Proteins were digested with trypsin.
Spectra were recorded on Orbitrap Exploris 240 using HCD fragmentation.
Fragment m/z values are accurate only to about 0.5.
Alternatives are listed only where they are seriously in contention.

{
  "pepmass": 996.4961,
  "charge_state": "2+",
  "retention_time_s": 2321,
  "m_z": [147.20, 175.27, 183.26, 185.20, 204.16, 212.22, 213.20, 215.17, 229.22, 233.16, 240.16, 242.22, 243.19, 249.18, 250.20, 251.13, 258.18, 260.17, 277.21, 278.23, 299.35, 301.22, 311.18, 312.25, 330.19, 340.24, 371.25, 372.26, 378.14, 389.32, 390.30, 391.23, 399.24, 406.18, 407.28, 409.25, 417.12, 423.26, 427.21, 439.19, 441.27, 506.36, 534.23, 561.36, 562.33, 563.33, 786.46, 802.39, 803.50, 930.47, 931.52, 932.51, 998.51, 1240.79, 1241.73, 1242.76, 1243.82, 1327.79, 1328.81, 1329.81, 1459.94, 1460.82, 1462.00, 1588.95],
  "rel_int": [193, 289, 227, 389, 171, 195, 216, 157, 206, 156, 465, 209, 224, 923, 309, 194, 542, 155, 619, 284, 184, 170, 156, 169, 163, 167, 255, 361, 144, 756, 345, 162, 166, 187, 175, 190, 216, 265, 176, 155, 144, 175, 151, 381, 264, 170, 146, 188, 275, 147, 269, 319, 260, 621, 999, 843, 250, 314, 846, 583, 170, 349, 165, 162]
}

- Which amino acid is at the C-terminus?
  R = arginine.

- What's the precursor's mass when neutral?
  1990.978 Da, calculated as (m/z − 1.00728) × 2.

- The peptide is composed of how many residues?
  Peptide length = 17 residues.

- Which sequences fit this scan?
  - YLEQMSPNVQQIGDTLR (confident)

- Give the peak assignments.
  y1 (175.27), y3 (389.32), y5 (561.36), y7 (802.39), y8 (930.47), y11 (1240.79), y12 (1327.79), b2 (277.21), b3 (406.18), b4 (534.23), y3-H2O (371.25), y3-NH3 (372.26), b2-NH3 (260.17), a2 (249.18), a3 (378.14), a4 (506.36)

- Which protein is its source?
  Basement membrane-specific heparan sulfate proteoglycan core protein isoform X32 (LOC409722, A0A7M7MMJ1), residues 2614 to 2630.

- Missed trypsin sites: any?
  No missed sites.

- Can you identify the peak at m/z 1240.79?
  At m/z 1240.79 the ion is y11, which denotes the last 11 residues (PNVQQIGDTLR), charge 1+.